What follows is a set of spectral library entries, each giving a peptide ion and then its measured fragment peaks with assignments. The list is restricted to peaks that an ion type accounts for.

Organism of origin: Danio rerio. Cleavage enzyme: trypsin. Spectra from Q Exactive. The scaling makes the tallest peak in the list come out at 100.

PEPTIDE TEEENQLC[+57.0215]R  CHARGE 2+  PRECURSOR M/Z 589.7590
m=84.045 h=22 (imm E-H2O)
m=86.097 h=20 (imm L/I)
m=87.056 h=6 (imm N)
m=101.071 h=16 (imm Q)
m=102.055 h=28 (imm E)
m=112.087 h=3 (imm R-NH3)
m=175.119 h=28 (y1)
m=203.102 h=100 (a2)
m=213.086 h=14 (b2-H2O)
m=231.097 h=62 (b2)
m=241.082 h=11 (internal EE-H2O)
m=243.107 h=6 (internal NQ)
m=259.092 h=9 (internal EE)
m=318.124 h=7 (y2-NH3)
m=335.149 h=28 (y2)
m=342.128 h=3 (b3-H2O)
m=360.141 h=7 (b3)
m=448.232 h=23 (y3)
m=559.268 h=5 (y4-NH3)
m=576.291 h=11 (y4)
m=690.331 h=30 (y5)
m=801.361 h=3 (y6-H2O)
m=802.353 h=3 (y6-NH3)
m=819.378 h=30 (y6)
m=930.405 h=7 (y7-H2O)
m=931.395 h=8 (y7-NH3)
m=948.419 h=55 (y7)
Reliability: 99%